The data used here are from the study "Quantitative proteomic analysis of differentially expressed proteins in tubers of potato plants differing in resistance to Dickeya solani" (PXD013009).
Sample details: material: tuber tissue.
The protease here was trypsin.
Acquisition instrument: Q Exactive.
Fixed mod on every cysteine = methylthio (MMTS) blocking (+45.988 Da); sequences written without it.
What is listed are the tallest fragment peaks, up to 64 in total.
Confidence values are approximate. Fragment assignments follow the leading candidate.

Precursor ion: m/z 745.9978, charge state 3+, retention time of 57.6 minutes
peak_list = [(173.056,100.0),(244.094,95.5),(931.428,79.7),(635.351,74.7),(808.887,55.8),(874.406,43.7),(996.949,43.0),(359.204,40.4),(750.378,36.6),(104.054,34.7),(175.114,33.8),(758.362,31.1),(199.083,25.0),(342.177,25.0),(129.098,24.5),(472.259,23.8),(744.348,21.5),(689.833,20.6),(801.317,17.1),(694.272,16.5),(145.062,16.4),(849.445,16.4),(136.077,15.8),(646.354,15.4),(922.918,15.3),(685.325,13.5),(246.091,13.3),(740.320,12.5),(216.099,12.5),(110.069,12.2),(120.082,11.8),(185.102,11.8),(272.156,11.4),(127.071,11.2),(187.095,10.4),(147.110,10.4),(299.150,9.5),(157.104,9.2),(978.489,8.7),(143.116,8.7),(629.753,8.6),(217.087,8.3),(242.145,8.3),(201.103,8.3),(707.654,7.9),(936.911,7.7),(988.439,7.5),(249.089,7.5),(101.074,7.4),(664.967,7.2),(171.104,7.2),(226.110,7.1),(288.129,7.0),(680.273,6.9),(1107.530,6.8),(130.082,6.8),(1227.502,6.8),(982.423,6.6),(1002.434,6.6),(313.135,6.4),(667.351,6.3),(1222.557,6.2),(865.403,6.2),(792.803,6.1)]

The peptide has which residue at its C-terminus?
Residue: arginine (R).

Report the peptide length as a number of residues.
It contains 19 residues.

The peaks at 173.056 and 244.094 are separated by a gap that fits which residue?
Difference 71.038, in line with alanine (A) (residue mass 71.037).

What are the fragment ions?
359.204 = y3, 635.351 = y5, 750.378 = y6, 849.445 = y7, 978.489 = y8, 1107.530 = y9, 1222.557 = y10, 689.833 = y11++, 758.362 = y12++, 808.887 = y13++, 874.406 = y14++, 931.428 = y15++, 996.949 = y16++, 664.967 = y16+++, 707.654 = y18+++, 173.056 = b2, 244.094 = b3, 629.753 = b11++, 694.272 = b12++, 801.317 = b14++, 342.177 = y3-NH3, 865.403 = y14-H2O++, 922.918 = y15-NH3++, 988.439 = y16-NH3++, 792.803 = b14-NH3++, 145.062 = a2, 216.099 = a3, 740.320 = precursor-NH3+++, 246.091 = internal MN, 104.054 = imm. M, 110.069 = imm. H, 136.077 = imm. Y

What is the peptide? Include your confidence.
DGAMNMTHRDEEVDYLPSR
Reliability: 0.99